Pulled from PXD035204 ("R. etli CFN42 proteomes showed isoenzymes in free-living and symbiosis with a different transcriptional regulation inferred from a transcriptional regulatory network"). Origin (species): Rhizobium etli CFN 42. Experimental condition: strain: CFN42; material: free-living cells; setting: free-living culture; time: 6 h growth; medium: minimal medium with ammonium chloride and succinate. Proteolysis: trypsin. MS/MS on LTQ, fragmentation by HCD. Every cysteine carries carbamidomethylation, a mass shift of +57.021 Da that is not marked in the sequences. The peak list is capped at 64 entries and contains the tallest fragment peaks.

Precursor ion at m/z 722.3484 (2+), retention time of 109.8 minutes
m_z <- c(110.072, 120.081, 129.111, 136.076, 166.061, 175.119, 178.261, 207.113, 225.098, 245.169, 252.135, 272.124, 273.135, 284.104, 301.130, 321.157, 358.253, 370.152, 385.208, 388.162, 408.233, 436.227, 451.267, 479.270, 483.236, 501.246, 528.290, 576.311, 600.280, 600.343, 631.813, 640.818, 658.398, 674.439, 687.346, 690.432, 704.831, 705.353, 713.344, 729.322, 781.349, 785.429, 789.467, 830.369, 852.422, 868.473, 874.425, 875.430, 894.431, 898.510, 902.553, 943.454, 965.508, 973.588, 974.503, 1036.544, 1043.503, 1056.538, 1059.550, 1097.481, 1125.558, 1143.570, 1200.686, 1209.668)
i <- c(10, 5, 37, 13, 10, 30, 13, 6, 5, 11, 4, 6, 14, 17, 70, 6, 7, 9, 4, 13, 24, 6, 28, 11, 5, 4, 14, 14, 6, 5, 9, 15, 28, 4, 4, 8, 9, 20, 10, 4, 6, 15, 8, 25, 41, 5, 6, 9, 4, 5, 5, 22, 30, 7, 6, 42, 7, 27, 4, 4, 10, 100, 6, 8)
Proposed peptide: YHSLITEFYDR (confidence 99%)
Modifications: none
Monoisotopic mass: 1442.6830 Da
Explained intensity: 47%
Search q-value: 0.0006
Protein: Precorrin-2 c20-methyltransferase protein (cobI, Q2JZZ0)
Protein positions: 78-88
Species: Rhizobium etli
Stretches of unproven order: F8-D10
Fragment assignments: 175.119 (y1) | 600.280 (y4) | 729.322 (y5) | 830.369 (y6) | 943.454 (y7) | 1056.538 (y8) | 1143.570 (y9) | 640.818 (y10++) | 301.130 (b2) | 388.162 (b3) | 501.246 (b4) | 1125.558 (y9-H2O) | 631.813 (y10-H2O++) | 370.152 (b3-H2O) | 483.236 (b4-H2O) | 273.135 (a2) | 713.344 (prec-H2O++) | 225.098 (internal-HS) | 451.267 (internal-HSLI) | 110.072 (immonium H) | 120.081 (immonium F) | 136.076 (immonium Y)